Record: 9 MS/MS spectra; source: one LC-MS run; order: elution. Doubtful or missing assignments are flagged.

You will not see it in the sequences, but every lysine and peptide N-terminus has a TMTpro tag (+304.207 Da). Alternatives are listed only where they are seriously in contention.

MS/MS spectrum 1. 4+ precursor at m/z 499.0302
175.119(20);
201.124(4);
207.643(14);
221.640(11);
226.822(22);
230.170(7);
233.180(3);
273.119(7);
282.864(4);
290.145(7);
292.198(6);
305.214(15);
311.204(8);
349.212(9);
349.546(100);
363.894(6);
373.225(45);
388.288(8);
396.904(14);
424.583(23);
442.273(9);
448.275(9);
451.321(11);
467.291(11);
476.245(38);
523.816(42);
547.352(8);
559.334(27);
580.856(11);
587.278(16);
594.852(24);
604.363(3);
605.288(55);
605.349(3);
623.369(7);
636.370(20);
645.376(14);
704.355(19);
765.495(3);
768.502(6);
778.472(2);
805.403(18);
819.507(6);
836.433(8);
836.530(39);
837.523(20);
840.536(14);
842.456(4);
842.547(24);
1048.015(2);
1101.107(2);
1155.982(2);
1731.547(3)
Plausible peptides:
* HKGDAATVESVDR 0.99
Interpreted peaks:
175.119	y1
290.145	y2
476.245	y4
605.288	y5
704.355	y6
805.403	y7
442.273	b1
221.640	b1²⁺
292.198	b2³⁺
311.204	b3³⁺
523.816	b4²⁺
349.546	b4³⁺
559.334	b5²⁺
373.225	b5³⁺
594.852	b6²⁺
396.904	b6³⁺
645.376	b7²⁺
273.119	y2-NH3
587.278	y5-H2O
636.370	b7-H2O²⁺
201.124	int TV
305.214	whole tag

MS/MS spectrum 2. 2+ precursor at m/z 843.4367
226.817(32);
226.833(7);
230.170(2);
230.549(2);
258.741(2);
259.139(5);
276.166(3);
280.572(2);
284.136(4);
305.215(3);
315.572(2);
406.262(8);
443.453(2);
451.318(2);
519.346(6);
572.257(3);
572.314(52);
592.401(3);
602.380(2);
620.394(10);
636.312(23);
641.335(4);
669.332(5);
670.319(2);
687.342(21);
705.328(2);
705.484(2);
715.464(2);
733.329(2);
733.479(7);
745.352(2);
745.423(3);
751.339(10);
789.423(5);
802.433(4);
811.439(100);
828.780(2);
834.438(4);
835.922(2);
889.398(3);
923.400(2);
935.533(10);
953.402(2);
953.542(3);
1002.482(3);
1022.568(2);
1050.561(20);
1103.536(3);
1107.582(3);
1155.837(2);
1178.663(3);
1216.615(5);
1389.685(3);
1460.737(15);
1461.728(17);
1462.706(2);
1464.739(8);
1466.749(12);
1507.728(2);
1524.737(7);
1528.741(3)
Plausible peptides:
* TLTISDN[Deamidated]GVGM[Oxidation]TR 0.99
Interpreted peaks:
276.166	y2
636.312	y6
751.339	y7
953.402	y9
406.262	b1
519.346	b2
620.394	b3
733.479	b4
935.533	b6
1050.561	b7
1107.582	b8
259.139	y2-NH3
572.314	y6-CH4SO
687.342	y7-CH4SO
733.329	y7-H2O
889.398	y9-CH4SO
1002.482	y10-CH4SO
1103.536	y11-CH4SO
1216.615	y12-CH4SO
602.380	b3-H2O
715.464	b4-H2O
592.401	a3
705.484	a4
1022.568	a7
811.439	p-CH4SO²⁺
834.438	p-H2O²⁺
305.215	whole tag

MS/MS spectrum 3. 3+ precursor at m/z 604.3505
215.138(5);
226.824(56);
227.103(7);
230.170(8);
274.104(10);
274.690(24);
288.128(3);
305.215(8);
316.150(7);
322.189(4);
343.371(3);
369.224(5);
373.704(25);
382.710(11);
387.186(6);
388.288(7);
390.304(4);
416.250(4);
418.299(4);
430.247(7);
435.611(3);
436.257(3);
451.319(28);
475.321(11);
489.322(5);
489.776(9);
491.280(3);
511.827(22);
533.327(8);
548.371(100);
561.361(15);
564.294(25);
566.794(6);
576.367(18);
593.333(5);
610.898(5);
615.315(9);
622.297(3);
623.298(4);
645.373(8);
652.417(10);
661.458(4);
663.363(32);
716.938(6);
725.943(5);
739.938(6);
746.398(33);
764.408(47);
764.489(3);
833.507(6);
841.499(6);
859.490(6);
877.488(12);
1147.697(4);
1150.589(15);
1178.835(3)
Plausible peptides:
* SGDVTLTGDLPK 0.99
Interpreted peaks:
451.319	y1
548.371	y2
274.690	y2²⁺
661.458	y3
833.507	y5
564.294	b3
663.363	b4
764.408	b5
877.488	b6
1150.589	b9
746.398	b5-H2O
859.490	b6-H2O
215.138	int TL
274.104	int TGD
316.150	int DVT
387.186	int LTGD
305.215	whole tag

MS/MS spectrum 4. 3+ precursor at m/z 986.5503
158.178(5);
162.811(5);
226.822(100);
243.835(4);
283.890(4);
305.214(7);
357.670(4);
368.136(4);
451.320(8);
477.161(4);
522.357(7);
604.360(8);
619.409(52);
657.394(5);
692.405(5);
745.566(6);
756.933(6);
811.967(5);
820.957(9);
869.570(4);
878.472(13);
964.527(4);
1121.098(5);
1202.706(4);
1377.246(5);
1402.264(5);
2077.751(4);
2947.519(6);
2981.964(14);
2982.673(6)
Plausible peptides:
* LADKEFAEQN[Deamidated]GLQEGVPAK 0.90
Interpreted peaks:
451.320	y1
522.357	y2
619.409	y3
1202.706	y9
604.360	b3
692.405	b7²⁺
756.933	b8²⁺
820.957	b9²⁺
878.472	b10²⁺
305.214	whole tag

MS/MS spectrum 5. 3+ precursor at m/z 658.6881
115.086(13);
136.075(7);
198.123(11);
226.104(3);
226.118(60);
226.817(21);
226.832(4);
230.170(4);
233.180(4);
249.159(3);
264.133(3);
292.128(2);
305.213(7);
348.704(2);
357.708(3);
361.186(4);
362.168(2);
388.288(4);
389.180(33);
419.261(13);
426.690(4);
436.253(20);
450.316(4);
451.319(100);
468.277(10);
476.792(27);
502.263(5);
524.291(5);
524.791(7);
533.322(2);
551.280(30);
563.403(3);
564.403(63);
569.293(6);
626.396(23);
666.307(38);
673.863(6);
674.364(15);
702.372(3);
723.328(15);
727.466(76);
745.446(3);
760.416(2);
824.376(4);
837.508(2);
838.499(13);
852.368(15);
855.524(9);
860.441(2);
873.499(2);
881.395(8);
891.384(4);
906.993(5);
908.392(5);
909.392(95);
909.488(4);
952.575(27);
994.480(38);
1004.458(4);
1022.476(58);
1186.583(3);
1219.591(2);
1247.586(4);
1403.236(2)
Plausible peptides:
* MDN[Deamidated]GEGLPQYIK 0.99
Interpreted peaks:
451.319	y1
564.403	y2
727.466	y3
855.524	y4
952.575	y5
476.792	y5²⁺
436.253	b1
551.280	b2
666.307	b3
723.328	b4
852.368	b5
909.392	b6
1022.476	b7
1247.586	b9
837.508	y4-H2O
838.499	y4-NH3
468.277	y5-NH3²⁺
891.384	b6-H2O
1004.458	b7-H2O
824.376	a5
881.395	a6
994.480	a7
1219.591	a9
198.123	int PQ-CO
226.118	int PQ
264.133	int QY-CO
292.128	int QY
389.180	int PQY
502.263	int LPQY
136.075	imm Y
305.213	whole tag

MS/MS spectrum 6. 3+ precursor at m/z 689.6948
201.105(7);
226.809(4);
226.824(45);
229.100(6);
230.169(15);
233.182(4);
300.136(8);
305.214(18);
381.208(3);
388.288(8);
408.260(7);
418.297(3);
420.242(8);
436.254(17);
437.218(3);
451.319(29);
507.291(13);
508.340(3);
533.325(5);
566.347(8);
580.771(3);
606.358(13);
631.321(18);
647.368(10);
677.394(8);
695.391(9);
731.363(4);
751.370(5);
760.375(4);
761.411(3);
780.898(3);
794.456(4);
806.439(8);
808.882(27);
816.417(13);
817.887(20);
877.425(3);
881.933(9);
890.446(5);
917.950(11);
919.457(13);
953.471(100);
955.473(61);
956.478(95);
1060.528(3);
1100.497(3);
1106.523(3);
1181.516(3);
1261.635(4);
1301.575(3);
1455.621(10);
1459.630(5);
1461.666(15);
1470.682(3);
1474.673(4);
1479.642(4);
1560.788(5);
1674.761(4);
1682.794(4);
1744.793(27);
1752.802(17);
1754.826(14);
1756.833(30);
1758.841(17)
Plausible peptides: unknown

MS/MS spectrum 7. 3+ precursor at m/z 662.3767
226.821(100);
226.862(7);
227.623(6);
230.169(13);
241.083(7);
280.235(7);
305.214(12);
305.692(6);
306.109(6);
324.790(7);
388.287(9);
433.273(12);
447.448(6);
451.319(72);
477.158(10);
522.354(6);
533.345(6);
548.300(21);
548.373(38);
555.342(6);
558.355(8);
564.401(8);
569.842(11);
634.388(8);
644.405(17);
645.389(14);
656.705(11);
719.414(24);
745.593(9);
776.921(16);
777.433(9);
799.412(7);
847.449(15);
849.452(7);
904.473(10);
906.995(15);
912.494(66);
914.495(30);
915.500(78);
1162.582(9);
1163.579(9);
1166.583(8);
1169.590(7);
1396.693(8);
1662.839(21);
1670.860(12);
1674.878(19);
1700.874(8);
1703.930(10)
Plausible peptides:
* QDIGEILIDNPK with a sodium ion in place of a proton (+21.982 Da); the site is not settled 0.90
Interpreted peaks:
451.319	y1
548.373	y2
569.842	y7²⁺
719.414	y10²⁺
433.273	b1
548.300	b2
847.449	b5
644.405	y3-H2O
645.389	y3-NH3
656.705	p-NH3³⁺
305.214	whole tag

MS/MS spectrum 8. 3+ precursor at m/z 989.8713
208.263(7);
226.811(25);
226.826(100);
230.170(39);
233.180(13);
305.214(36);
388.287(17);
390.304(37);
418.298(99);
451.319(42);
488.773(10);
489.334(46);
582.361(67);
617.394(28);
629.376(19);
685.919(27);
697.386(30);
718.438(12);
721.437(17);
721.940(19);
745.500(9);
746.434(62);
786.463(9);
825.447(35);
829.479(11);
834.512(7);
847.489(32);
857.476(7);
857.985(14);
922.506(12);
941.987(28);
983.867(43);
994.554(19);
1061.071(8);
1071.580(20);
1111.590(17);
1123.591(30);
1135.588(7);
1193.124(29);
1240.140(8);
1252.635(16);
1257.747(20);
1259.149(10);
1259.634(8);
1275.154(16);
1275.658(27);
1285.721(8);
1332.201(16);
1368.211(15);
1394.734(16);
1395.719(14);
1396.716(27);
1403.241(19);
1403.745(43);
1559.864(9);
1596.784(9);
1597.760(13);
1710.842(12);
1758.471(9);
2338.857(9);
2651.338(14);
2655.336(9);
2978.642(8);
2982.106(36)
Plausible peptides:
* IAQETFEEGSEALKQDMK via the M+1 peak 0.99
Interpreted peaks:
451.319	y1
582.361	y2
697.386	y3
825.447	y4
1257.747	y5
629.376	y5²⁺
685.919	y6²⁺
721.437	y7²⁺
829.479	y9²⁺
857.985	y10²⁺
922.506	y11²⁺
1275.154	y17²⁺
418.298	b1
489.334	b2
617.394	b3
746.434	b4
847.489	b5
994.554	b6
1123.591	b7
1252.635	b8
1071.580	b14²⁺
1193.124	b16²⁺
390.304	a1
718.438	a4
983.867	p-NH3³⁺
305.214	whole tag
721.940	y7²⁺ isotope
1275.658	y17²⁺ isotope

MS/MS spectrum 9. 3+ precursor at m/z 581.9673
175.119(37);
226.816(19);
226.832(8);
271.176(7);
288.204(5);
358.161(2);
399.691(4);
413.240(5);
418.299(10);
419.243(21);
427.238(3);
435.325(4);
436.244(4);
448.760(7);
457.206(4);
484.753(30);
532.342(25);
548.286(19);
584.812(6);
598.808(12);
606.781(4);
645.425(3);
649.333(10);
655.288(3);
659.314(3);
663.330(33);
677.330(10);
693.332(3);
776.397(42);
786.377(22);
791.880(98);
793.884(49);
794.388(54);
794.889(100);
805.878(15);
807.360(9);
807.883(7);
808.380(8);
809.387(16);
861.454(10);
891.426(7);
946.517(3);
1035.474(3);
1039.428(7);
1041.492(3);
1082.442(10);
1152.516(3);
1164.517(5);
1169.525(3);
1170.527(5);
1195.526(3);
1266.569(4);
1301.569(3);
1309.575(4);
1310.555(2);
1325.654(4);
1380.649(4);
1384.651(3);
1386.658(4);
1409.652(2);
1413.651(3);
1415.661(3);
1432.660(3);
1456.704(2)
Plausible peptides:
* LNIGEDVEEMLR and a sodium ion in place of a proton (+21.982 Da), position not fixed by the fragments 0.90
Interpreted peaks:
175.119	y1
288.204	y2
419.243	y3
548.286	y4
677.330	y5
776.397	y6
891.426	y7
606.781	y10²⁺
418.299	b1
532.342	b2
645.425	b3
1325.654	b9
1456.704	b10
271.176	y2-NH3
659.314	y5-H2O
1082.442	y9-NH3
1195.526	y10-NH3
1309.575	y11-NH3
655.288	y11-NH3²⁺
358.161	int VEE

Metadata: Peptides were generated by digestion with trypsin. Spectrometer: Orbitrap Fusion Lumos.